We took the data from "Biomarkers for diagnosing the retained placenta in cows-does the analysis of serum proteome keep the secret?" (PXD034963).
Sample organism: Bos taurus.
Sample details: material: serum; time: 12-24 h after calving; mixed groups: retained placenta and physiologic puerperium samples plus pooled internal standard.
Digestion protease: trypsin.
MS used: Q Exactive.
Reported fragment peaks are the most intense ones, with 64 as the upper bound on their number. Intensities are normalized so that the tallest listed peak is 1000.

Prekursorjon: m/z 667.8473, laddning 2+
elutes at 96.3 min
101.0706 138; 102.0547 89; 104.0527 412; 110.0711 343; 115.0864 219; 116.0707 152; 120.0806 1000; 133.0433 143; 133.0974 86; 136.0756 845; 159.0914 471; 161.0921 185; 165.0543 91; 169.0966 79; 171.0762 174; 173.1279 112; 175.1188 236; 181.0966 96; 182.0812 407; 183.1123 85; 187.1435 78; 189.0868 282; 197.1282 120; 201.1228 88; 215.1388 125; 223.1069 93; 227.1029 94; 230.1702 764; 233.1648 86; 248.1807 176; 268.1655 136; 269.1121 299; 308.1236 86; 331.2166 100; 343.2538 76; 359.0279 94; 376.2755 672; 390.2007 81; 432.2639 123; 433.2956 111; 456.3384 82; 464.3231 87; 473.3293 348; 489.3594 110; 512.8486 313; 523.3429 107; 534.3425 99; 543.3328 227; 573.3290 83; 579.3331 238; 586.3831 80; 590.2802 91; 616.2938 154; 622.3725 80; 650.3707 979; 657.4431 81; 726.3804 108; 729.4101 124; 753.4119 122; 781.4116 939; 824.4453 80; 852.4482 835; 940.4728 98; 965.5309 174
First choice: (+229.16)-TTFAMAITSY - confident
PTMs: a TMT 6/10/11-plex tag on the N-terminus
Chemical formula: C58[13C]4H96N11[15N]O18S
Share of listed intensity explained: 56%
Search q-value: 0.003
Protein's organism: Bos taurus
Measured neutral mass: 1333.680 Da
Termini: one end was not made by the enzyme
Labelled peaks:
182.0812 → y1+
269.1121 → y2+
331.2166 → b1+
432.2639 → b2+
579.3331 → b3+
650.3707 → b4+
781.4116 → b5+
852.4482 → b6+
965.5309 → b7+
622.3725 → a4+
753.4119 → a5+
161.0921 → internal-TS-CO
171.0762 → internal-TS-H2O
187.1435 → internal-IT-CO
189.0868 → internal-TS
197.1282 → internal-IT-H2O
215.1388 → internal-IT
104.0527 → imm M
120.0806 → imm F
136.0756 → imm Y
230.1702 → intact tag